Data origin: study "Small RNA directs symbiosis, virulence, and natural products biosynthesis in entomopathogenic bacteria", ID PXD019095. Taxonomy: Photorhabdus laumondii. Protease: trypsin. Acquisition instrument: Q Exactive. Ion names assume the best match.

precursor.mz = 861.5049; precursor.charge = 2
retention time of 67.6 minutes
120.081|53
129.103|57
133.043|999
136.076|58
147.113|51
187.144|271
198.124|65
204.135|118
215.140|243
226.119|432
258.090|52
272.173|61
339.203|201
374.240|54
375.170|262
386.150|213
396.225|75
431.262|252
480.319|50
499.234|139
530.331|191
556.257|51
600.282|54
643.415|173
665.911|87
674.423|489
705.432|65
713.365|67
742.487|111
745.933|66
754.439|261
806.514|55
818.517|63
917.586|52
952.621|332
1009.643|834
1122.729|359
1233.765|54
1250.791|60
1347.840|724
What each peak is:
- 147.113: y1+
- 204.135: y2+
- 374.240: y4+
- 431.262: y5+
- 530.331: y6+
- 643.415: y7+
- 742.487: y8+
- 952.621: y10+
- 1009.643: y11+
- 1122.729: y12+
- 1250.791: y13+
- 1347.840: y14+
- 674.423: y14++
- 754.439: y15++
- 215.140: b2+
- 375.170: b3+
- 600.282: b5+
- 713.365: b6+
- 129.103: y1-H2O+
- 1233.765: y13-NH3+
- 665.911: y14-NH3++
- 745.933: y15-NH3++
- 187.144: a2+
- 198.124: internal PQ-CO
- 226.119: internal PQ
- 258.090: internal C(cam)P
- 339.203: internal PQL
- 386.150: internal C(cam)PQ
- 396.225: internal PQLG
- 499.234: internal LC(cam)PQ
- 133.043: imm C(cam)
Rank 1: TLC(cam)PQLGPIVIVGGLGK (firm)
PTMs: carbamidomethylation on C3
Molecular formula: C78H136N20O21S
Precursor error: +2.5 ppm
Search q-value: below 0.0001
Species: Photorhabdus laumondii
Measured neutral mass: 1720.995 Da
Stretches of unproven order: T1-L2, P8-I9, G14-L15